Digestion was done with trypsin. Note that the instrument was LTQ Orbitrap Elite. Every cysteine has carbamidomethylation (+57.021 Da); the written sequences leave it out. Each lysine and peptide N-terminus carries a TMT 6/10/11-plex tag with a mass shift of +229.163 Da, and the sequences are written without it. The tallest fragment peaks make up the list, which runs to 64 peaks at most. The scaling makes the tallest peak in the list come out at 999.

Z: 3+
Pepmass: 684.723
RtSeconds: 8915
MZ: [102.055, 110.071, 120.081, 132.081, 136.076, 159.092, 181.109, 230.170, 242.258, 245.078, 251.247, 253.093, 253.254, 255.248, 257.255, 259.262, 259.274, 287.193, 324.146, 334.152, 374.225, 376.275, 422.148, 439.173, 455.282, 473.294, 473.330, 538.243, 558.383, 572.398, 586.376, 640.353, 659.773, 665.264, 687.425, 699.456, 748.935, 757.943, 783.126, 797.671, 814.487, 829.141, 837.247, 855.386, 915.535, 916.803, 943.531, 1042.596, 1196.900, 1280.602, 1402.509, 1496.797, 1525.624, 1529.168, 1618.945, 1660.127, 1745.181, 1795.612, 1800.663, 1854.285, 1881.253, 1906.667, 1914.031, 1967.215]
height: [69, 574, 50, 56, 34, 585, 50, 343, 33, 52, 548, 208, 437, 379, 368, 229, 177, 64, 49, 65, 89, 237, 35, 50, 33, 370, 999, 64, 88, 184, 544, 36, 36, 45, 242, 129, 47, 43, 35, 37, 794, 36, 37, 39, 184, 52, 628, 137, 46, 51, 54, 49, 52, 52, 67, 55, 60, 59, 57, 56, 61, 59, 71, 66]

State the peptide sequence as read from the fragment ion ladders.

With a charge of 3+, the precursor at m/z 684.723 amounts to 2051.147 Da as a neutral molecule.

y-ion series, C-terminus onward, starting at 19.018 (water plus a proton):
y1 376.275: +357.257 = K(+229.16)
y2 473.330: +97.055 = P
y3 572.398: +99.068 = V
y4 687.425: +115.027 = D
Last y -> MH+ (whole peptide): 1364.73 = a gap (residues unknown)

The b-ion series, read from the N-terminus, with a start of 1.007 (one proton):
b1 287.193: +286.186 = G with the terminal +229.16
b2 374.225: +87.032 = S
b3 473.294: +99.069 = V
b4 586.376: +113.082 = L/I
b5 699.456: +113.080 = L/I
b6 814.487: +115.031 = D
b7 943.531: +129.044 = E
b8 1042.596: +99.065 = V

Between the cleavages of b 1042.596 and y 687.425, by the precursor mass: 323.14 = possibly H + W (order not shown)

Combined: GSVLLDEV<gap 323.14>DVPK. These steps give only the mass of each gap. Leu and Ile weigh the same, so both are written L.

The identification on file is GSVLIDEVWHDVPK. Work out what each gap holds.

323.14 = WH (calculated 323.138)
Whole peptide: calculated 2051.146 Da, measured 2051.147.

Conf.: very high, 99%
Matched peaks: 102.055 Imm-E, 110.071 Imm-H, 159.092 Imm-W, 230.170 cleaved tag, 245.078 int. DE, 253.093 int. HD, 287.193 b1, 324.146 int. WH, 374.225 b2, 376.275 y1, 439.173 int. WHD, 455.282 b3-H2O, 473.294 b3, 473.330 y2, 538.243 int. VWHD, 558.383 a4, 572.398 y3, 586.376 b4, 687.425 y4, 699.456 b5, 814.487 b6, 915.535 a7, 943.531 b7, 1042.596 b8